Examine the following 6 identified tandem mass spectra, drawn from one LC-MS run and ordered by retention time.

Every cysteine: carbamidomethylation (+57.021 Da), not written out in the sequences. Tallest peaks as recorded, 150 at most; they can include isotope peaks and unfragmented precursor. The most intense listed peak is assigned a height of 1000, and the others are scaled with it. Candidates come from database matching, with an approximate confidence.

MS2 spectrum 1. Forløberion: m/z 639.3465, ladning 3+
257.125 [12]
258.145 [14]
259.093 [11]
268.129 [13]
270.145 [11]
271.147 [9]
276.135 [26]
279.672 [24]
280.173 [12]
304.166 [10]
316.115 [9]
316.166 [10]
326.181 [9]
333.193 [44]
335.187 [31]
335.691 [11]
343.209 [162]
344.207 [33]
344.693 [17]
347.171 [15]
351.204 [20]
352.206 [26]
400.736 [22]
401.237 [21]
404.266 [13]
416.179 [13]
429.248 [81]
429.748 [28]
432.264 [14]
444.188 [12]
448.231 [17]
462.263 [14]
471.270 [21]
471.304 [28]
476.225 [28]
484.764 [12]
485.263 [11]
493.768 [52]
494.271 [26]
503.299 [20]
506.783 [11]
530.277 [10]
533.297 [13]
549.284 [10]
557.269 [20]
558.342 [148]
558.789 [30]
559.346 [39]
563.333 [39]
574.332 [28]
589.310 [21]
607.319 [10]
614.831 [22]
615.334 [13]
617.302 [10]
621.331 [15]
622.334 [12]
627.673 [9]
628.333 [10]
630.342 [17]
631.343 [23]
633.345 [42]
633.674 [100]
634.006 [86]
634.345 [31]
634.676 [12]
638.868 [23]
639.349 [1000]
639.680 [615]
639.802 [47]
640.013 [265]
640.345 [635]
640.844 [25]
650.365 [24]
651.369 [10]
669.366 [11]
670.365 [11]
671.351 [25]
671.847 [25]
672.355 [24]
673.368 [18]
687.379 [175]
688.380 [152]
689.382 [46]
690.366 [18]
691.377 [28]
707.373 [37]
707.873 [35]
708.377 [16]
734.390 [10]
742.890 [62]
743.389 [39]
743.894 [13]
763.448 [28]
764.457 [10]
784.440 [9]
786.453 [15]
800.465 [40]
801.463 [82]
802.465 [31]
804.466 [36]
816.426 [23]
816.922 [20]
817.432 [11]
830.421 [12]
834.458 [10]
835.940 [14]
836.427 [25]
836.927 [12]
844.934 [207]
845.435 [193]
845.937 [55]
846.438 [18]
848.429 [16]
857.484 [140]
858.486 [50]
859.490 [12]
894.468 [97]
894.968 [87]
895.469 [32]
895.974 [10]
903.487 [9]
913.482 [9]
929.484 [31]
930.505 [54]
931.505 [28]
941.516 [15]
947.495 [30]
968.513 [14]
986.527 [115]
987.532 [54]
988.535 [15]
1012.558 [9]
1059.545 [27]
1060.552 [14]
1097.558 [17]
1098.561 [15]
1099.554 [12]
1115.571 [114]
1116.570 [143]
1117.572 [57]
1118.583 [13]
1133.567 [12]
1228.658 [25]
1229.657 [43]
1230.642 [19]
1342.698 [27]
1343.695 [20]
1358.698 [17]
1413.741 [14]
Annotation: 343.21 (y3), 471.30 (y4), 558.34 (y5), 279.67 (y5^2+), 687.38 (y6), 800.47 (y7), 400.74 (y7^2+), 857.48 (y8), 429.25 (y8^2+), 986.53 (y9), 493.77 (y9^2+), 1115.57 (y10), 1228.66 (y11), 614.83 (y11^2+), 1342.70 (y12), 671.85 (y12^2+), 1413.74 (y13), 707.37 (y13^2+), 742.89 (y14^2+), 816.43 (y15^2+), 844.93 (y16^2+), 894.47 (y17^2+), 432.26 (b4), 503.30 (b5), 574.33 (b6), 344.69 (b7^2+), 801.46 (b8), 930.51 (b9), 1059.55 (b10), 530.28 (b10^2+), 1116.57 (b11), 558.79 (b11^2+), 1229.66 (b12), 1358.70 (b13), 835.94 (b16^2+), 326.18 (y3-NH3), 669.37 (y6-H2O), 335.19 (y6-H2O^2+), 968.51 (y9-H2O), 484.76 (y9-H2O^2+), 1097.56 (y10-H2O), 549.28 (y10-H2O^2+), 836.43 (y16-NH3^2+), 671.35 (b7-NH3), 784.44 (b8-NH3), 913.48 (b9-NH3), 404.27 (a4), 633.35 (p-H2O^3+), 633.67 (p-NH3^3+), 639.35 (p^3+), 257.13 (int(AAN)), 259.09 (int(EE)), 276.14 (int(GFA)), 304.17 (int(VGF)), 316.12 (int(EEG)), 347.17 (int(GFAA)), 280.17 (y5^2+ M+1), 335.69 (y6-H2O^2+ M+1), 401.24 (y7^2+ M+1), 429.75 (y8^2+ M+1), 485.26 (y9-H2O^2+ M+1), 494.27 (y9^2+ M+1), 559.35 (y5 M+1), 615.33 (y11^2+ M+1), 634.01 (p-NH3^3+ M+1), 634.35 (p-NH3^3+ M+2), 634.68 (p-NH3^3+ M+3), 639.68 (p^3+ M+1), 640.01 (p^3+ M+2), 672.36 (y12^2+ M+1), 688.38 (y6 M+1), 689.38 (y6 M+2), 707.87 (y13^2+ M+1), 708.38 (y13^2+ M+2), 743.39 (y14^2+ M+1), 743.89 (y14^2+ M+2), 802.47 (b8 M+1), 816.92 (y15^2+ M+1), 836.93 (y16-NH3^2+ M+1), 845.44 (y16^2+ M+1), 845.94 (y16^2+ M+2), 846.44 (y16^2+ M+3), 858.49 (y8 M+1), 859.49 (y8 M+2), 894.97 (y17^2+ M+1), 895.47 (y17^2+ M+2), 895.97 (y17^2+ M+3), 931.51 (b9 M+1), 987.53 (y9 M+1), 988.54 (y9 M+2), 1060.55 (b10 M+1), 1098.56 (y10-H2O M+1), 1117.57 (b11 M+1), 1118.58 (b11 M+2), 1343.70 (y12 M+1)
Best hit: KVGFAANIEEGLESKPAR (confident, 99%)
Modifications: none; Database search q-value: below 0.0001; Source protein: Large ribosomal subunit protein uL5 (rplE, A0AAE6G0D8); Measured neutral mass: 1915.018 Da

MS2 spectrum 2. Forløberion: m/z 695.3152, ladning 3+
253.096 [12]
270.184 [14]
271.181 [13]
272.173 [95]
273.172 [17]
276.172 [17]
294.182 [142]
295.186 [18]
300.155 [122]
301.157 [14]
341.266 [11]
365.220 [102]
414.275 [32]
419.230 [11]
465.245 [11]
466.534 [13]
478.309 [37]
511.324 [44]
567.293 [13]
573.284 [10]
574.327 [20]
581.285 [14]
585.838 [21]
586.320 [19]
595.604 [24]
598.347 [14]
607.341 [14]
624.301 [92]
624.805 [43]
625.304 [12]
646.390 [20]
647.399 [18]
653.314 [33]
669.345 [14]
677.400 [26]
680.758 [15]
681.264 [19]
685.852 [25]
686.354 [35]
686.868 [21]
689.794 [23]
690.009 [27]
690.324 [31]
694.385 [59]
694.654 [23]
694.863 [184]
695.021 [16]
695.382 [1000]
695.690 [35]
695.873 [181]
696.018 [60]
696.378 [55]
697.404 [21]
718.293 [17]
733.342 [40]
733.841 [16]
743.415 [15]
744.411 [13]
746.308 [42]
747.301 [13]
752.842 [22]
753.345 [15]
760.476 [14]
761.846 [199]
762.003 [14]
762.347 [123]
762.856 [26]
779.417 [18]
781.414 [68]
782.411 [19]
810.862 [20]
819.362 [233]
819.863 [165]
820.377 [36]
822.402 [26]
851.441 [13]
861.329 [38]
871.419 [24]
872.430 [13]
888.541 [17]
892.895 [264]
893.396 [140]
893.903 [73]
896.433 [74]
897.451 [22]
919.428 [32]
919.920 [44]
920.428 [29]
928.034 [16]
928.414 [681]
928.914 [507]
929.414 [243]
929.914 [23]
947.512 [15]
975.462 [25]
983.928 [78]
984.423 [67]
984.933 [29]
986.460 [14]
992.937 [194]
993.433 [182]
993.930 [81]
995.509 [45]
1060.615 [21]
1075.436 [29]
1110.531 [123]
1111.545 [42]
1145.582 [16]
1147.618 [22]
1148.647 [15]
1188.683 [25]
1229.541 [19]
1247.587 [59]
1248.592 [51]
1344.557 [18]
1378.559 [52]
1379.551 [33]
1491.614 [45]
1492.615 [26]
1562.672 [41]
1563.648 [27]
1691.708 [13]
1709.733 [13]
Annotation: 294.18 (y2), 365.22 (y3), 478.31 (y4), 607.34 (y5), 781.41 (y7), 896.43 (y8), 995.51 (y9), 1110.53 (y10), 1247.59 (y11), 624.30 (y11^2+), 733.34 (y13^2+), 761.85 (y14^2+), 819.36 (y15^2+), 892.90 (y16^2+), 928.41 (y17^2+), 992.94 (y18^2+), 300.16 (b3), 276.17 (y2-H2O), 752.84 (y14-H2O^2+), 983.93 (y18-H2O^2+), 253.10 (int(HD)), 295.19 (y2 M+1), 301.16 (b3 M+1), 624.81 (y11^2+ M+1), 625.30 (y11^2+ M+2), 733.84 (y13^2+ M+1), 753.35 (y14-H2O^2+ M+1), 762.35 (y14^2+ M+1), 782.41 (y7 M+1), 819.86 (y15^2+ M+1), 893.40 (y16^2+ M+1), 893.90 (y16^2+ M+2), 928.91 (y17^2+ M+1), 929.41 (y17^2+ M+2), 929.91 (y17^2+ M+3), 984.42 (y18-H2O^2+ M+1), 984.93 (y18-H2O^2+ M+2), 993.43 (y18^2+ M+1), 993.93 (y18^2+ M+2), 1248.59 (y11 M+1)
Best hit: VEAFDGSMHDVDSSEIAFK (confident, 99%)
Modifications: none; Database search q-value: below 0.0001; Source protein: Elongation factor G 2 (fusA2, Q1D777); Measured neutral mass: 2082.924 Da

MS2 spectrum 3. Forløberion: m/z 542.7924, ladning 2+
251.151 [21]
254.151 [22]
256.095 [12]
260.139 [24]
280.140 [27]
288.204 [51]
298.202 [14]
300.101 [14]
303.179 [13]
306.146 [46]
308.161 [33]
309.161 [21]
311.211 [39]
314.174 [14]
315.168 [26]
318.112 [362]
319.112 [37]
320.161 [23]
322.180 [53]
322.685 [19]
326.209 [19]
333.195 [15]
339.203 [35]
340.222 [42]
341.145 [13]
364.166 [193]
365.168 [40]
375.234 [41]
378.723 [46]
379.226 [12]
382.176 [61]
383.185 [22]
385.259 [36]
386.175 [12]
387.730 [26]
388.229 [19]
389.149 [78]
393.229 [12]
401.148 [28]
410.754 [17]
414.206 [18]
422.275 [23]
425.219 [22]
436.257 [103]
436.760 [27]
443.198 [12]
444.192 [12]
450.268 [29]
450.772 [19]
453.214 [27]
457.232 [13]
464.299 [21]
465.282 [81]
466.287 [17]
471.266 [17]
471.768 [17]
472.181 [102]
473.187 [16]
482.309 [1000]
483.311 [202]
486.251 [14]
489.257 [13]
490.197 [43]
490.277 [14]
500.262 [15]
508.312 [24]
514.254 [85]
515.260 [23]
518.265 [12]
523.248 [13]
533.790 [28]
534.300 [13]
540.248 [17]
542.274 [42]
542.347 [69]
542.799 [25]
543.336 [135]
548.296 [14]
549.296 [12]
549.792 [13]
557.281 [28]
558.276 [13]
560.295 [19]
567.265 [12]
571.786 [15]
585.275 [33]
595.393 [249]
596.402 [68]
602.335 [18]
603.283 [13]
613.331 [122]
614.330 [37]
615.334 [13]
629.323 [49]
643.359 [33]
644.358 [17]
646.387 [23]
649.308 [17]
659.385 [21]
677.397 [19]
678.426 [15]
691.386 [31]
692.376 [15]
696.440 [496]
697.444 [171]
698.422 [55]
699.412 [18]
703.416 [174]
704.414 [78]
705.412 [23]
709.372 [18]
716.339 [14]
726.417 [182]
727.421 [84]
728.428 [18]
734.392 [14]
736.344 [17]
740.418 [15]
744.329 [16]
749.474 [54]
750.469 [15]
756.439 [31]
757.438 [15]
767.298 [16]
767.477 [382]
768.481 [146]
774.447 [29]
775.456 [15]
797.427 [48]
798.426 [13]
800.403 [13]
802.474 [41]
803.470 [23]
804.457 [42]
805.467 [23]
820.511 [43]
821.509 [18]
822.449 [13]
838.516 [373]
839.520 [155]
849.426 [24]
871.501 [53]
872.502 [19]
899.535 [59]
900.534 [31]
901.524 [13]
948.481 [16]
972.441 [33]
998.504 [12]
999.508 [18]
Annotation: 288.20 (y2), 385.26 (y3), 482.31 (y4), 595.39 (y5), 298.20 (y5^2+), 696.44 (y6), 767.48 (y7), 838.52 (y8), 318.11 (b3), 389.15 (b4), 490.20 (b5), 603.28 (b6), 464.30 (y4-H2O), 465.28 (y4-NH3), 678.43 (y6-H2O), 749.47 (y7-H2O), 375.23 (y7-H2O^2+), 820.51 (y8-H2O), 410.75 (y8-H2O^2+), 300.10 (b3-H2O), 585.28 (b6-H2O), 533.79 (p-H2O^2+), 542.80 (p^2+), 319.11 (b3 M+1), 466.29 (y4-NH3 M+1), 483.31 (y4 M+1), 596.40 (y5 M+1), 697.44 (y6 M+1), 768.48 (y7 M+1), 821.51 (y8-H2O M+1), 839.52 (y8 M+1)
Best hit: DMAATLPPLR (confident, 99%)
Modifications: none; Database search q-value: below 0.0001; Source protein: Polyketide synthase type I (MXAN_4529, Q1D3S6); Measured neutral mass: 1083.570 Da

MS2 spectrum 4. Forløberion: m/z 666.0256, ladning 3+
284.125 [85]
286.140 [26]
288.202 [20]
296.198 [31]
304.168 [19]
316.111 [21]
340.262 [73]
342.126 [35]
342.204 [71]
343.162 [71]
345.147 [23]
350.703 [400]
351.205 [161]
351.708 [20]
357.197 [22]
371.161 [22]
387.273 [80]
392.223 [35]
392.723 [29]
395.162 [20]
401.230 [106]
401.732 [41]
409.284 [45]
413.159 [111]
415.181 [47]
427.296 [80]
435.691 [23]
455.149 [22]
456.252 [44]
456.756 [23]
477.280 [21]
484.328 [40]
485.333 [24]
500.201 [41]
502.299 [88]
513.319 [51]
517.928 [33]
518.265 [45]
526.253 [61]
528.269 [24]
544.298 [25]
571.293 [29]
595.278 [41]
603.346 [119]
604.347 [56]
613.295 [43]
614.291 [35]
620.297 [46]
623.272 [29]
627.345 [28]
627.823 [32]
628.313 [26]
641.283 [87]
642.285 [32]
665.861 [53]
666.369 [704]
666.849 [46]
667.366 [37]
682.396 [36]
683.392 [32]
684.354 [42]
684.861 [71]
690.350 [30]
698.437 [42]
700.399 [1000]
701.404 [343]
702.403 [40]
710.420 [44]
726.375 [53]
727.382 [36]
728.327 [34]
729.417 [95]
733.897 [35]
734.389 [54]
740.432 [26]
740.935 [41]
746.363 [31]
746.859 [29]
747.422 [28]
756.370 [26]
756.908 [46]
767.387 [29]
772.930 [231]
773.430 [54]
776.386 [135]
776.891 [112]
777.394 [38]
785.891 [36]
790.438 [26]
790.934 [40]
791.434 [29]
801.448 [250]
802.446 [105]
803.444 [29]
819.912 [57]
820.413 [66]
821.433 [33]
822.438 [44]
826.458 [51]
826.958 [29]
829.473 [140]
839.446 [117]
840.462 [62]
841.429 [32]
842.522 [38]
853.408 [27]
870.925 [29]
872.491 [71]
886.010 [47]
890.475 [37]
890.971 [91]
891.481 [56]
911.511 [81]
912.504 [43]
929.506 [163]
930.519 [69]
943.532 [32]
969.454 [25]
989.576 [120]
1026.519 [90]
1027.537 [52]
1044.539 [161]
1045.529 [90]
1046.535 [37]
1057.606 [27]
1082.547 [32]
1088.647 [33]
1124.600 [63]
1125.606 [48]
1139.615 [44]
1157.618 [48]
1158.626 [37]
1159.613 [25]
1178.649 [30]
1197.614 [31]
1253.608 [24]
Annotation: 288.20 (y2), 387.27 (y3), 502.30 (y4), 603.35 (y5), 700.40 (y6), 350.70 (y6^2+), 801.45 (y7), 401.23 (y7^2+), 872.49 (y8), 929.51 (y9), 1044.54 (y10), 1157.62 (y11), 340.26 (b3), 427.30 (b4), 710.42 (b7), 839.45 (b8), 1124.60 (b11), 682.40 (y6-H2O), 392.22 (y7-H2O^2+), 911.51 (y9-H2O), 456.25 (y9-H2O^2+), 1026.52 (y10-H2O), 1139.62 (y11-H2O), 776.39 (y15-H2O^2+), 819.91 (y16-H2O^2+), 409.28 (b4-H2O), 821.43 (b8-H2O), 284.13 (int(PDA)), 286.14 (int(LDG)), 415.18 (int(ELDG)), 526.25 (int(PDAEL)), 641.28 (int(PDAELD)), 351.21 (y6^2+ M+1), 351.71 (y6^2+ M+2), 392.72 (y7-H2O^2+ M+1), 401.73 (y7^2+ M+1), 456.76 (y9-H2O^2+ M+1), 604.35 (y5 M+1), 642.29 (int(PDAELD) M+1), 701.40 (y6 M+1), 702.40 (y6 M+2), 776.89 (y15-H2O^2+ M+1), 777.39 (y15-H2O^2+ M+2), 802.45 (y7 M+1), 803.44 (y7 M+2), 820.41 (y16-H2O^2+ M+1), 1125.61 (b11 M+1), 1158.63 (y11 M+1)
Best hit: LLLSPDAELDGATPTDVLR (confident, 99%)
Modifications: none; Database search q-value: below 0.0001; Source protein: Transcriptional regulator (MXAN_2475, Q1D9H8); Measured neutral mass: 1995.055 Da

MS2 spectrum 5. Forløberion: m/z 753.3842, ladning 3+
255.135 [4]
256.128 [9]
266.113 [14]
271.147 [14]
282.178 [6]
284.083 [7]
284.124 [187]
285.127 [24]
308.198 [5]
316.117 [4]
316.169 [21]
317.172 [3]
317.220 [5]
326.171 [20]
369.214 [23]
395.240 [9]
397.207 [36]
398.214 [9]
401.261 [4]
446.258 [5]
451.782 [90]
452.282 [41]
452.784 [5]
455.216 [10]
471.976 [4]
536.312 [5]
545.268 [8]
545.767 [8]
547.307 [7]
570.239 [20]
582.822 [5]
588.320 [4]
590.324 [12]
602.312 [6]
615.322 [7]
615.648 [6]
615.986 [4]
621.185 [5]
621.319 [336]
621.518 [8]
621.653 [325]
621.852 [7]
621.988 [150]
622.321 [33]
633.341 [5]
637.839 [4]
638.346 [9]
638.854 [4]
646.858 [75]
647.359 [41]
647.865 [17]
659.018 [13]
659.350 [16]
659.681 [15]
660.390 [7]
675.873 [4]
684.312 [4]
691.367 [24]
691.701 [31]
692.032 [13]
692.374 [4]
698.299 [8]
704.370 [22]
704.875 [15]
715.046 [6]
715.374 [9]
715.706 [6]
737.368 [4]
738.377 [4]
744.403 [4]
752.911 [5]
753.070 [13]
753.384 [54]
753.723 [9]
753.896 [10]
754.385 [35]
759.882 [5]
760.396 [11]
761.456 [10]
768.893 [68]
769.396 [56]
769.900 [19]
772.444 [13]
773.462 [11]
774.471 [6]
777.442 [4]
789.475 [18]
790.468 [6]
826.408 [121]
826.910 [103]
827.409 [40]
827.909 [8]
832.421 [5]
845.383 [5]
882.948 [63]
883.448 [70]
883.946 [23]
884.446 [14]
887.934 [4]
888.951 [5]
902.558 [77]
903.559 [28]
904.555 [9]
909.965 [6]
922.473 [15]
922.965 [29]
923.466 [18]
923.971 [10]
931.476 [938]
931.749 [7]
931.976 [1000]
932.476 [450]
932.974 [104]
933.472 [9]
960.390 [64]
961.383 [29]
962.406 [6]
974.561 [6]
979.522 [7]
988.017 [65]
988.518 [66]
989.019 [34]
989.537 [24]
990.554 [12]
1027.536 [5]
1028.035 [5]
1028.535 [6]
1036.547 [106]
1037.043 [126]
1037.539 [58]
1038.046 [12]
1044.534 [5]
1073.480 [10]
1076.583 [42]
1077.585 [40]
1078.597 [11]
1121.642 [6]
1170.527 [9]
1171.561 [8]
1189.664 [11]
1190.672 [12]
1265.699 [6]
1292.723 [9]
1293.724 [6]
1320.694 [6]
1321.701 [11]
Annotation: 789.48 (y6), 395.24 (y6^2+), 902.56 (y7), 451.78 (y7^2+), 646.86 (y10^2+), 704.37 (y11^2+), 768.89 (y12^2+), 826.41 (y13^2+), 882.95 (y14^2+), 931.48 (y15^2+), 988.02 (y16^2+), 659.02 (y16^3+), 1036.55 (y17^2+), 691.37 (y17^3+), 715.05 (y18^3+), 284.12 (b3), 397.21 (b4), 772.44 (y6-NH3), 638.35 (y10-NH3^2+), 759.88 (y12-H2O^2+), 922.47 (y15-H2O^2+), 922.97 (y15-NH3^2+), 1027.54 (y17-H2O^2+), 266.11 (b3-H2O), 256.13 (a3), 369.21 (a4), 753.38 (p^3+), 308.20 (int(PLP)), 326.17 (int(PLD)), 455.22 (int(PLDE)), 570.24 (int(PLDED)), 698.30 (int(PLDEDQ)), 285.13 (b3 M+1), 398.21 (b4 M+1), 452.28 (y7^2+ M+1), 452.78 (y7^2+ M+2), 638.85 (y10-NH3^2+ M+1), 647.36 (y10^2+ M+1), 647.87 (y10^2+ M+2), 659.35 (y16^3+ M+1), 659.68 (y16^3+ M+2), 691.70 (y17^3+ M+1), 692.03 (y17^3+ M+2), 704.88 (y11^2+ M+1), 715.37 (y18^3+ M+1), 715.71 (y18^3+ M+2), 753.72 (p^3+ M+1), 769.40 (y12^2+ M+1), 769.90 (y12^2+ M+2), 826.91 (y13^2+ M+1), 827.41 (y13^2+ M+2), 827.91 (y13^2+ M+3), 883.45 (y14^2+ M+1), 883.95 (y14^2+ M+2), 884.45 (y14^2+ M+3), 903.56 (y7 M+1), 904.56 (y7 M+2), 923.47 (y15-NH3^2+ M+1), 923.97 (y15-NH3^2+ M+2), 931.98 (y15^2+ M+1), 932.48 (y15^2+ M+2), 932.97 (y15^2+ M+3), 988.52 (y16^2+ M+1), 989.02 (y16^2+ M+2), 1028.04 (y17-H2O^2+ M+1), 1028.54 (y17-H2O^2+ M+2), 1037.04 (y17^2+ M+1), 1037.54 (y17^2+ M+2), 1038.05 (y17^2+ M+3)
Best hit: DAPLPLDEDQFDIPTFLRR (confident, 99%)
Modifications: none; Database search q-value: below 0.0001; Source protein: Cell division protein FtsZ (ftsZ, Q1D0T7); Measured neutral mass: 2257.131 Da

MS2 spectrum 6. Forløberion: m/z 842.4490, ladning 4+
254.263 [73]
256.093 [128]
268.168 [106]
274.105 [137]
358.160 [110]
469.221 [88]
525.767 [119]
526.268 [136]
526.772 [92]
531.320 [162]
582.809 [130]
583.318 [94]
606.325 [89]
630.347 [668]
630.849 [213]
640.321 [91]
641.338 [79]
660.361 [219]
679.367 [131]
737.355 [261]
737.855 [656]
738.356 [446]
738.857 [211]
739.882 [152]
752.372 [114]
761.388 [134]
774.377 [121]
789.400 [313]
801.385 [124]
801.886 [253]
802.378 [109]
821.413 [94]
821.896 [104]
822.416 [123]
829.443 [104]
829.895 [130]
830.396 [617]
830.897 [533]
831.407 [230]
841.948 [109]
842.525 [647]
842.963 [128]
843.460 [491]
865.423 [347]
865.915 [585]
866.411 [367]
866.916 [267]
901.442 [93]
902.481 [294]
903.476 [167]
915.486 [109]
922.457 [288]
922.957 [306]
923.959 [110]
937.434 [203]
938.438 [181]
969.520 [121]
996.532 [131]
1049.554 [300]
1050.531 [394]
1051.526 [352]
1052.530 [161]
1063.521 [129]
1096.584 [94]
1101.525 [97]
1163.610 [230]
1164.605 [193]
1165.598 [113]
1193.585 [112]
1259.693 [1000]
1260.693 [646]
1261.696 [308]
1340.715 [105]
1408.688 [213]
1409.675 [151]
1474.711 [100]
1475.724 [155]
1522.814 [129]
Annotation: 531.32 (y5), 660.36 (y6), 789.40 (y7), 902.48 (y8), 1049.55 (y9), 1259.69 (y11), 630.35 (y11^2+), 274.11 (b3), 829.44 (b9), 1096.58 (b12), 256.09 (b3-H2O), 865.42 (b18-NH3^2+), 268.17 (int(PAV)), 630.85 (y11^2+ M+1), 1260.69 (y11 M+1), 1261.70 (y11 M+2)
Best hit: GDTVSGALKPAVLETGYSVYVPLFIEEGDVLK (probable, 90%)
Modifications: none; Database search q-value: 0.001; Source protein: Elongation factor P (efp, Q1D0B7); Measured neutral mass: 3365.767 Da
Probable co-eluting peptide: APAPGAGASAADILDEILAGGAPANEWTDEDLKR (4+, m/z 841.42): 822.42 (b11), 937.43 (b12), 1050.53 (b13), 1163.61 (b14)

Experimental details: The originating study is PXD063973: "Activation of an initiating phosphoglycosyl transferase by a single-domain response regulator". Sample origin: Myxococcus xanthus DK 1622. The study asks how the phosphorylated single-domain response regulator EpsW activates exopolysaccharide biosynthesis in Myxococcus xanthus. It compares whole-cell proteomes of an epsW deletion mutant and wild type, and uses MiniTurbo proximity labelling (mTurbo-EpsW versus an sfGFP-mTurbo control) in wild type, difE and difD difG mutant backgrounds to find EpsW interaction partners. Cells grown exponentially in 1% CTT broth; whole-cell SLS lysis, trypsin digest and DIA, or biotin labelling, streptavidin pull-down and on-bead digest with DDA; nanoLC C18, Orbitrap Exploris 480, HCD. Sample details: strain: DK1622 background; material: cells. Cleavage enzyme: trypsin. The peptide ions were fragmented by HCD; the mass spectrometer was Orbitrap Exploris 480.